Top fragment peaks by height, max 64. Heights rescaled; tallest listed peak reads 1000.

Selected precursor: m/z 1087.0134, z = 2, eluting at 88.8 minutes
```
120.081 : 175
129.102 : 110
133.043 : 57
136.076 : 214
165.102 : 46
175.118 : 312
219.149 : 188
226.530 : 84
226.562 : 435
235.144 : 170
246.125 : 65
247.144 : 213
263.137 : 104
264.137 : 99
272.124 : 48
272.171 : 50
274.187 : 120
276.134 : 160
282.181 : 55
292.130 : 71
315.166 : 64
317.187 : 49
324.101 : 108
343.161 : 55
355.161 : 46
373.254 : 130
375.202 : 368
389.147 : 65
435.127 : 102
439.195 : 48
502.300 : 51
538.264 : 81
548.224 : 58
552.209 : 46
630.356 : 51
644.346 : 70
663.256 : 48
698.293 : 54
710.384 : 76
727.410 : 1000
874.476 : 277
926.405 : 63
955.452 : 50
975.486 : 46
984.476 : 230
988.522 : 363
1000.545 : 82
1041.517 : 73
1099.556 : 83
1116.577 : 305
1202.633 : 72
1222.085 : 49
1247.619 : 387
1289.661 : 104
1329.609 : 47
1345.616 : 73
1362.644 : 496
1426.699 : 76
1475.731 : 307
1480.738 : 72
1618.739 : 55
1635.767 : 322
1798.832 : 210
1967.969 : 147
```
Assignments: 175.12 (y1 +R), 274.19 (y2 +V), 373.25 (y3 +V), 502.30 (y4 +E), 630.36 (y5 +Q), 727.41 (y6 +P), 874.48 (y7 +F), 988.52 (y8 +N), 1116.58 (y9 +Q), 1247.62 (y10 +M), 1362.64 (y11 +D), 1475.73 (y12 +L), 1635.77 (y13 +C[+57.0215]), 1798.83 (y14 +Y), 247.14 (b2 +VF), 375.20 (b3 +Q), 538.26 (b4 +Y), 698.29 (b5 +C[+57.0215]), 926.41 (b7 +LD), 710.38 (y6-NH3), 1099.56 (y9-NH3), 1345.62 (y11-NH3), 1618.74 (y13-NH3), 219.15 (a2), 276.13 (int(FQ)), 292.13 (int(QY)), 324.10 (int(YC[+57.0215])), 355.16 (int(PQE)), 389.15 (int(C[+57.0215]LD)), 439.20 (int(FQY)), 552.21 (int(YC[+57.0215]LD)), 120.08 (immonium F), 133.04 (immonium C(cam)), 136.08 (immonium Y)
Suggested sequence: VFQYC[+57.0215]LDMQNFPQEVVR
Match confidence: 99%
Next best: none
Modified residues: carbamidomethylation on C5 | Molecular formula: C97H145N25O28S2 | Explained intensity: 70% | Backbone bonds with an ion: 15 of 16 | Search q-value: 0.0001 | Source protein: DNA replication and repair protein RadC (Ferpe_0598, H9UB35) | Observed mass: 2172.012 Da | Residues the ladder does not order: V1-F2
Probable second peptide in the scan: YVADGVVDTEMIPVESEHSAMSAVVGAAAAGAR, 3+, precursor 1087.52. Ions: 263.14 (b2), 644.35 (y8), 1202.63 (y14), 1289.66 (y15), 1967.97 (y21)

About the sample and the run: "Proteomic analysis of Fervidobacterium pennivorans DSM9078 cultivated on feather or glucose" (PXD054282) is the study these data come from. The sample derives from Fervidobacterium pennivorans DSM 9078. Sample conditions: strain: DSM 9078; genome: CP003260. Digestion was done with trypsin. Instrument: Orbitrap Exploris 480.